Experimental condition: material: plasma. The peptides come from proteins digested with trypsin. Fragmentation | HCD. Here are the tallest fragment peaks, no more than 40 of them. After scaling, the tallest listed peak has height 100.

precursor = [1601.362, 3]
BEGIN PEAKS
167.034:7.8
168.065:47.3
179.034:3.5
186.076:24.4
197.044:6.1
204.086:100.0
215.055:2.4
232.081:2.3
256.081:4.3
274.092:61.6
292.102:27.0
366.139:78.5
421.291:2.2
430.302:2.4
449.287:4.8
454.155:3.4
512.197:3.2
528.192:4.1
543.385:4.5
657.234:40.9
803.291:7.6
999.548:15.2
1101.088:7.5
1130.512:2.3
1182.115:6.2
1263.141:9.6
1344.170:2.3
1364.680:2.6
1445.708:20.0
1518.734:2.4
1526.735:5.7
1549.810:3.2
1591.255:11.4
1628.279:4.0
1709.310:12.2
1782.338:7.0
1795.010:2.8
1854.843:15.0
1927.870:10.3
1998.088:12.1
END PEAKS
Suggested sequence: VVLHPN[Glycan:HexNAc5Hex6Fuc1NeuAc3]YSQVDIGLIK (prob. 90%)
Modified residues: an N-glycan of composition HexNAc5Hex6Fuc1NeuAc3 on N6
Molecular formula: C198H321N29O106
Share of listed intensity explained: 77%
Measured neutral mass: 4801.064 Da
Stretches of unproven order: V1-H4, P5-D11, G13-K16
Fragment annotation: [(204.086, "ox HexNAc"), (366.139, "ox HexHexNAc"), (274.092, "ox NeuAc-H2O"), (168.065, "ox HexNAc-2H2O"), (657.234, "ox HexHexNAcNeuAc"), (292.102, "ox NeuAc"), (186.076, "ox HexNAc-H2O"), (999.548, "Y1^2"), (1998.088, "Y1"), (1263.141, "Y4^2"), (1101.088, "Y2^2"), (1182.115, "Y3^2"), (449.287, "b4"), (543.385, "y5"), (528.192, "ox Hex2HexNAc"), (512.197, "ox HexHexNAcFuc"), (1795.010, "Y0"), (430.302, "y4"), (1344.170, "Y5^2"), (421.291, "a4")]